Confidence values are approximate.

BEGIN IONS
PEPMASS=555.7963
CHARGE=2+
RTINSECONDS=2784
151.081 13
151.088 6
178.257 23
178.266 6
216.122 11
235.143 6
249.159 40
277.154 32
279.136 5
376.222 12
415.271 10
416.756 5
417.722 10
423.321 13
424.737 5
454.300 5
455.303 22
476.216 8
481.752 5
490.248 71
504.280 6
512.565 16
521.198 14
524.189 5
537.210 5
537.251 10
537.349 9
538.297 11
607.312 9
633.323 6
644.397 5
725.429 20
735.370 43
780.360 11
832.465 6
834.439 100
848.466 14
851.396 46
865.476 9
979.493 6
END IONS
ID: IYVQEM(ox)AKL
Assignment confidence: 99%
Could also be: -
Modifications: oxidation on M6; Formula: C50H83N11O15S; Theoretical neutral mass: 1109.5791 Da; Bonds covered: 7 of 8; Precursor neutral mass: 1109.578 Da
Peak labels: 249.159 a2, 277.154 b2, 376.222 b3, 417.722 y7^2, 476.216 internal EM(ox)AK, 490.248 b8^2, 504.280 b4, 607.312 y5, 633.323 b5, 735.370 y6, 780.360 b6, 834.439 y7, 851.396 b7, 979.493 b8

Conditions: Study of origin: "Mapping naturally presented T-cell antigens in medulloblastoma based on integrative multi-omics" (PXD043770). The biological material was derived from Homo sapiens. Sample details: material: brain tumor tissue; clinical group: medulloblastoma; extract: HLA class I immunoprecipitation (W6/32). The peptides were analyzed without enzymatic digestion. Mass spectrometer Orbitrap Fusion Lumos, fragmentation CID.